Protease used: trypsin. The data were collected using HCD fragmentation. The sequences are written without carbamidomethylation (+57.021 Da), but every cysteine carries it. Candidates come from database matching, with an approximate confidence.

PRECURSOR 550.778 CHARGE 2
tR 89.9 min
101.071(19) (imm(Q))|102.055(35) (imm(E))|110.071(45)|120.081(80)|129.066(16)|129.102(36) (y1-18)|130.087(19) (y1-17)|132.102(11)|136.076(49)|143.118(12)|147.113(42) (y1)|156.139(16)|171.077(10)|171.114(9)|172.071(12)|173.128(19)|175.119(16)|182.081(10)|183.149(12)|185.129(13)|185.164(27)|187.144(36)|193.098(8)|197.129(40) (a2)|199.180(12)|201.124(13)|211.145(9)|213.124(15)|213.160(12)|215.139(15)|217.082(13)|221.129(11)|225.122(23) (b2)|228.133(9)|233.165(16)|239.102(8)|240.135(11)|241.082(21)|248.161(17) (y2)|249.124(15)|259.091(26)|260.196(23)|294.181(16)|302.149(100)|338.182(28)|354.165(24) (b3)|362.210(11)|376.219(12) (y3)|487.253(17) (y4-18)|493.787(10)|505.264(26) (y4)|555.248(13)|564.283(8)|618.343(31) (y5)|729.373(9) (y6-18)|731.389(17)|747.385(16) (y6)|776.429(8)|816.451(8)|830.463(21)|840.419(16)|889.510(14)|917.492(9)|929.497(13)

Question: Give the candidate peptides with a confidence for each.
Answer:
  [Gln->pyro-Glu]-QLEELEQTK, probability 99%

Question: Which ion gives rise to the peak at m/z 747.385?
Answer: The ion observed at m/z 747.385 is y6. It represents the last 6 residues (ELEQTK), charge 1+.

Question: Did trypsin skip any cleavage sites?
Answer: No.

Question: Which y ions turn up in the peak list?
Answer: y1, y2, y3, y4, y5 and y6.

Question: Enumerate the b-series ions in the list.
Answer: b2 and b3.